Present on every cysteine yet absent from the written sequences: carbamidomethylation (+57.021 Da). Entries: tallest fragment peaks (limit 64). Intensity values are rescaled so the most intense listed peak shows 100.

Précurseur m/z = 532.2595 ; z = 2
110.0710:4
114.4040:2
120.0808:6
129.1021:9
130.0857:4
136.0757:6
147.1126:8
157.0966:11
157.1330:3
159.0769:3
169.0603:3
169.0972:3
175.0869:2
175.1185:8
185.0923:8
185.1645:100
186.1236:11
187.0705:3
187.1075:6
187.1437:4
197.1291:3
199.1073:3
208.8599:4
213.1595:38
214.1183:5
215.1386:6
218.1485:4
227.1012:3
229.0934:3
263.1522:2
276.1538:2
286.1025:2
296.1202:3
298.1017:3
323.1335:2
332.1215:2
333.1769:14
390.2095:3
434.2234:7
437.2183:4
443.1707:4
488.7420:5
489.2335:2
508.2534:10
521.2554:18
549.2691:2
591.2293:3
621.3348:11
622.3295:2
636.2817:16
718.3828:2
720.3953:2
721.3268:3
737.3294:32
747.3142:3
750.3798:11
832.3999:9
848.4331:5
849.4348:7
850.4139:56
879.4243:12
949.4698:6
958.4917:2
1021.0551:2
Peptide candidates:
  SPEELAVM[Dioxidation]R: 0.90
Chemical formula: C43H74N12O17S; Theoretical neutral mass: 1062.5016 Da; Intensity explained: 16%
Fragment matches: y1 +R 175.1185, y3 +VM[Dioxidation] 437.2183, y4 +A 508.2534, y5 +L 621.3348, y6 +E 750.3798, y7 +E 879.4243, y8++ +P 488.7420, b2 +SP 185.0923, b4 +EE 443.1707, b3-H2O 296.1202, a2 157.0966

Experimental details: Cleaved with trypsin. Instrument: Q Exactive; fragmentation: HCD.